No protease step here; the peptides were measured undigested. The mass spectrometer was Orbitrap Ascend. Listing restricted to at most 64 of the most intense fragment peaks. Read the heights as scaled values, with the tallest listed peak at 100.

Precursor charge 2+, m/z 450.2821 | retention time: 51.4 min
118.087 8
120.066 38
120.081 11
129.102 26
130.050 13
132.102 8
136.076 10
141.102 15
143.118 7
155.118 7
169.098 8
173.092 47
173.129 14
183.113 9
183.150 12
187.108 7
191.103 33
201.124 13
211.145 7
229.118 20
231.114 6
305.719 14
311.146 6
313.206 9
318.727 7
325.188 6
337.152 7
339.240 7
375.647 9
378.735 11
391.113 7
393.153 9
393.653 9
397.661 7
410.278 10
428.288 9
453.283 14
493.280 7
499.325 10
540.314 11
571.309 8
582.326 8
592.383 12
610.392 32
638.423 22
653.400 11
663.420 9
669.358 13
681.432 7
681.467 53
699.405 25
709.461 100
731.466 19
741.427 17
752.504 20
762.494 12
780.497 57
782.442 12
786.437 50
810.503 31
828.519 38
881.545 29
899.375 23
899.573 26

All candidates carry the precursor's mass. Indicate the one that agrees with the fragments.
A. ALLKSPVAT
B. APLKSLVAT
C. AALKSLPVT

APLKSLVAT, labeled B. How many b and y ions match? 6 for A, 9 for B and 4 for C.

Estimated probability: 99%
Matched peaks: 709.461 (b7), 780.497 (b8), 681.467 (a7), 173.092 (y2-H2O), 120.066 (y1), 828.519 (y8), 191.103 (y2), 610.392 (b6), 810.503 (y8-H2O), 638.423 (internal PLKSLV), 752.504 (a8), 731.466 (y7), 141.102 (a2), 183.150 (internal PL-CO), 592.383 (b6-H2O), 762.494 (b8-H2O), 410.278 (b4), 428.288 (internal KSLV), 169.098 (b2), 339.240 (internal PLK), 211.145 (internal PL)
Apparently also in the isolation window: LSKGPGLEV (2+, m/z 450.26): 118.087 (y1), 201.124 (b2), 540.314 (b6), 571.309 (y6), 653.400 (b7), 699.405 (y7), 782.442 (b8), 786.437 (y8)